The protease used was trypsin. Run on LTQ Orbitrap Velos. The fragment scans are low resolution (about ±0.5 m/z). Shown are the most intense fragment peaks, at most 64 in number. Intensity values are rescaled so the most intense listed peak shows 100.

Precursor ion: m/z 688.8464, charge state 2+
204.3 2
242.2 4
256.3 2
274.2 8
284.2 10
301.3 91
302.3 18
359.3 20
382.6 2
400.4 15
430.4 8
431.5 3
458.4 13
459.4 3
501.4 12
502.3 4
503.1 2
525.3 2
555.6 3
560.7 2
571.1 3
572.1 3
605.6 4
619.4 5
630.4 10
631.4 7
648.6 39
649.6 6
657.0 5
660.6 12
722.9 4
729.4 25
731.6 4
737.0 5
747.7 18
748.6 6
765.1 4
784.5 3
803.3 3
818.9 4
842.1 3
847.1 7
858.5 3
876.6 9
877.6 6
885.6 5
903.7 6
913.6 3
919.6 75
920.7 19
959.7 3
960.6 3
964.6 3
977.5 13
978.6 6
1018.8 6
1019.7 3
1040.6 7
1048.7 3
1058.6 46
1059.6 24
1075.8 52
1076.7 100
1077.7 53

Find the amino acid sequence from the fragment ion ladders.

The precursor sits at m/z 688.8464 with charge 2+, so the neutral mass is 1375.678 Da.

y series (read from the C-terminus; start 19.018, water plus a proton):
y2 204.3: +185.3 = maybe A + N, or G + K/Q; order not shown
y3 301.3: +97.0 = P
y4 400.4: +99.1 = V
y5 501.4: +101.0 = T
y6 648.6: +147.2 = F
y7 747.7: +99.1 = V
y8 919.6: +171.9 = D(+57.02)
y9 1018.8: +99.2 = V
y10 1075.8: +57.0 = G
Intact peptide (MH+) less the final y ion: 300.9 = maybe D + W; order not shown

b series from the N-terminal end, starting value H+ (1.007):
b2 302.3: +301.3 = maybe D + W; order not shown
b3 359.3: +57.0 = G
b4 458.4: +99.1 = V
b5 630.4: +172.0 = D(+57.02)
b6 729.4: +99.0 = V
b7 876.6: +147.2 = F
b8 977.5: +100.9 = T
b9 1076.7: +99.2 = V
How far from the last b ion to MH+ minus water? 282.0 = a gap that this step does not resolve

These steps get as far as {301.3}GVD[Carbamidomethyl]VFTVP{185.3}, leaving the gaps open.

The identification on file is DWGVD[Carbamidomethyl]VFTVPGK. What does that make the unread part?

301.3: DW, 301.106 by calculation
185.3: GK, 185.116 by calculation
Total: 1375.677 Da calculated, 1375.678 Da from the precursor.

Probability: 0.90
Assigned peaks: 204.3 [y2], 274.2 [a2], 284.2 [b2-H2O], 301.3 [y3], 302.3 [b2], 359.3 [b3], 400.4 [y4], 430.4 [a4], 458.4 [b4], 459.4 [b4 M+1], 501.4 [y5], 502.3 [y5 M+1], 630.4 [b5], 648.6 [y6], 649.6 [y6 M+1], 729.4 [b6], 747.7 [y7], 748.6 [y7 M+1], 858.5 [b7-H2O], 876.6 [b7], 877.6 [b7 M+1], 919.6 [y8], 920.7 [y8 M+1], 977.5 [b8], 978.6 [b8 M+1], 1018.8 [y9], 1019.7 [y9 M+1], 1048.7 [a9], 1058.6 [b9-H2O], 1059.6 [b9-H2O M+1], 1075.8 [y10], 1076.7 [b9], 1077.7 [b9 M+1]